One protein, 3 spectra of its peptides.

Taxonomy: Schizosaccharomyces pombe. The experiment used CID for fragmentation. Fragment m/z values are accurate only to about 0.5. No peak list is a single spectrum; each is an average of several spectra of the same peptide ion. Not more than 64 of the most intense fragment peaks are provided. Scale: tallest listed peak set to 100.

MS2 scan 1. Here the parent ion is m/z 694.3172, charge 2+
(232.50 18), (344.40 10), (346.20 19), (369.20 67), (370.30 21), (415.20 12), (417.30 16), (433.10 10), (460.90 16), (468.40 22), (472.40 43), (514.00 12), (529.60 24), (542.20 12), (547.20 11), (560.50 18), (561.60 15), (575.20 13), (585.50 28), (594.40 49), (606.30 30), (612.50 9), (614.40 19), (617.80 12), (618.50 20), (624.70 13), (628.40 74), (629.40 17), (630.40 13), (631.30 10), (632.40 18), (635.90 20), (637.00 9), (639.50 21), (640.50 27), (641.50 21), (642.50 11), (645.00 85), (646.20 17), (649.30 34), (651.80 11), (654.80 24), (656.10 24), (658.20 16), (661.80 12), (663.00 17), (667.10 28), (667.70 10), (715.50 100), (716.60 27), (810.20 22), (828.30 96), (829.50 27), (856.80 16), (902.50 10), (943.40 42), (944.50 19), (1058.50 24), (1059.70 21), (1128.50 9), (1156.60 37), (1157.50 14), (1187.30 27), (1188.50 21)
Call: VTEDDLSC(cam)VHGR
How sure: confident, 99%
Competing matches: none
Explained peaks:
(232.50 18) [?], (344.40 10) [?], (346.20 19) [?], (369.20 67) [y3], (370.30 21) [y3 iso1], (415.20 12) [?], (417.30 16) [a4], (433.10 10) [?], (460.90 16) [?], (468.40 22) [y4], (472.40 43) [y8^2+], (514.00 12) [?], (529.60 24) [?], (542.20 12) [b5-H2O], (547.20 11) [?], (560.50 18) [?], (561.60 15) [?], (575.20 13) [?], (585.50 28) [?], (594.40 49) [y10^2+], (606.30 30) [?], (612.50 9) [?], (614.40 19) [?], (617.80 12) [?], (618.50 20) [?], (624.70 13) [?], (628.40 74) [y5], (629.40 17) [y5 iso1], (630.40 13) [?], (631.30 10) [?], (632.40 18) [?], (635.90 20) [?], (637.00 9) [?], (639.50 21) [?], (640.50 27) [?], (641.50 21) [?], (642.50 11) [?], (645.00 85) [y11^2+], (646.20 17) [?], (649.30 34) [?], (651.80 11) [?], (654.80 24) [?], (656.10 24) [?], (658.20 16) [?], (661.80 12) [?], (663.00 17) [?], (667.10 28) [?], (667.70 10) [?], (715.50 100) [y6], (716.60 27) [y6 iso1], (810.20 22) [?], (828.30 96) [y7], (829.50 27) [?], (856.80 16) [?], (902.50 10) [b8-H2O], (943.40 42) [y8], (944.50 19) [y8 iso1], (1058.50 24) [y9], (1059.70 21) [?], (1128.50 9) [?], (1156.60 37) [b10], (1157.50 14) [b10 iso1], (1187.30 27) [?], (1188.50 21) [?]

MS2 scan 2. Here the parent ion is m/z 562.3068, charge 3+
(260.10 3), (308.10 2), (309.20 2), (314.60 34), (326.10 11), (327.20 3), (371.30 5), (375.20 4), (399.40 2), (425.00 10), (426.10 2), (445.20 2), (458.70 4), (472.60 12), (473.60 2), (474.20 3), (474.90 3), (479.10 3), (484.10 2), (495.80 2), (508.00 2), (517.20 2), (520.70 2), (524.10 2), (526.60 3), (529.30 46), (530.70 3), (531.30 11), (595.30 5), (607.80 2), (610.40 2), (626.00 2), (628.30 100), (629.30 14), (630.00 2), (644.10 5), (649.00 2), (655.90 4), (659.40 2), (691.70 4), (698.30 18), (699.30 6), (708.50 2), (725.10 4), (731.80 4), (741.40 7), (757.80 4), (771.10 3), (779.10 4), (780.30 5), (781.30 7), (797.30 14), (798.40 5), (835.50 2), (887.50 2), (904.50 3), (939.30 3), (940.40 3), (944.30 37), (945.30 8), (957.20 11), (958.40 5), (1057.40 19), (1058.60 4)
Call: VAVEPVWYLPGVAER
How sure: confident, 99%
Competing matches: none
Explained peaks:
(260.10 3) [?], (308.10 2) [?], (309.20 2) [?], (314.60 34) [y6^2+], (326.10 11) [?], (327.20 3) [?], (371.30 5) [?], (375.20 4) [y3], (399.40 2) [?], (425.00 10) [?], (426.10 2) [?], (445.20 2) [?], (458.70 4) [?], (472.60 12) [b8^2+], (473.60 2) [?], (474.20 3) [y4], (474.90 3) [?], (479.10 3) [?], (484.10 2) [?], (495.80 2) [?], (508.00 2) [?], (517.20 2) [?], (520.70 2) [?], (524.10 2) [?], (526.60 3) [?], (529.30 46) [b9^2+], (530.70 3) [?], (531.30 11) [y5], (595.30 5) [?], (607.80 2) [?], (610.40 2) [?], (626.00 2) [?], (628.30 100) [y6], (629.30 14) [y6 iso1], (630.00 2) [?], (644.10 5) [?], (649.00 2) [?], (655.90 4) [b12^2+], (659.40 2) [?], (691.70 4) [?], (698.30 18) [?], (699.30 6) [?], (708.50 2) [?], (725.10 4) [?], (731.80 4) [?], (741.40 7) [y7], (757.80 4) [y13^2+], (771.10 3) [?], (779.10 4) [?], (780.30 5) [?], (781.30 7) [b7], (797.30 14) [?], (798.40 5) [?], (835.50 2) [?], (887.50 2) [?], (904.50 3) [y8], (939.30 3) [?], (940.40 3) [?], (944.30 37) [b8], (945.30 8) [b8 iso1], (957.20 11) [?], (958.40 5) [?], (1057.40 19) [b9], (1058.60 4) [b9 iso1]

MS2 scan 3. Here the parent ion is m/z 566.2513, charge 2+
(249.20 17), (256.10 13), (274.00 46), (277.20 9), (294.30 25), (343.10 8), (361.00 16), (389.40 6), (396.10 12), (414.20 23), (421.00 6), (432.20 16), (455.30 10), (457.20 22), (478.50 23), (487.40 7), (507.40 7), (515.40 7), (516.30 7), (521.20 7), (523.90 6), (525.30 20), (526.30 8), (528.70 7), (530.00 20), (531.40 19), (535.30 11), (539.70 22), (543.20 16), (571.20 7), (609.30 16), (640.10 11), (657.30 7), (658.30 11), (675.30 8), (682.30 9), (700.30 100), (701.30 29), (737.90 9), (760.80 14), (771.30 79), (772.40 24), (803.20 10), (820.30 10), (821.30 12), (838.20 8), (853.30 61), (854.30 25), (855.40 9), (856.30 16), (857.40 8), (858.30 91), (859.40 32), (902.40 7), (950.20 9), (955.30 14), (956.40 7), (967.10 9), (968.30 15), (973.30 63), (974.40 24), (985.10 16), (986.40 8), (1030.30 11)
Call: TGDSAENYFK
How sure: confident, 99%
Competing matches: none
Explained peaks:
(249.20 17) [?], (256.10 13) [b3-H2O], (274.00 46) [b3], (277.20 9) [?], (294.30 25) [?], (343.10 8) [b4-H2O], (361.00 16) [b4], (389.40 6) [?], (396.10 12) [?], (414.20 23) [b5-H2O], (421.00 6) [?], (432.20 16) [b5], (455.30 10) [?], (457.20 22) [y3], (478.50 23) [?], (487.40 7) [y8^2+], (507.40 7) [?], (515.40 7) [?], (516.30 7) [?], (521.20 7) [?], (523.90 6) [?], (525.30 20) [?], (526.30 8) [?], (528.70 7) [?], (530.00 20) [?], (531.40 19) [?], (535.30 11) [?], (539.70 22) [?], (543.20 16) [b6-H2O], (571.20 7) [y4], (609.30 16) [?], (640.10 11) [?], (657.30 7) [b7-H2O], (658.30 11) [?], (675.30 8) [b7], (682.30 9) [y5-H2O], (700.30 100) [y5], (701.30 29) [y5 iso1], (737.90 9) [?], (760.80 14) [?], (771.30 79) [y6], (772.40 24) [y6 iso1], (803.20 10) [?], (820.30 10) [b8-H2O], (821.30 12) [b8-NH3], (838.20 8) [b8], (853.30 61) [?], (854.30 25) [?], (855.40 9) [?], (856.30 16) [?], (857.40 8) [?], (858.30 91) [y7], (859.40 32) [y7 iso1], (902.40 7) [?], (950.20 9) [?], (955.30 14) [?], (956.40 7) [?], (967.10 9) [?], (968.30 15) [b9-NH3], (973.30 63) [y8], (974.40 24) [y8 iso1], (985.10 16) [?], (986.40 8) [?], (1030.30 11) [y9]

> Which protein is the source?
Uracil-regulated protein 1 (urg1, Q9US41).

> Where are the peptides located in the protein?
VAVEPVWYLPGVAER (194-208), TGDSAENYFK (334-343), VTEDDLSCVHGR (426-437).

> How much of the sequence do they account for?
Coverage 8% (37/439 residues).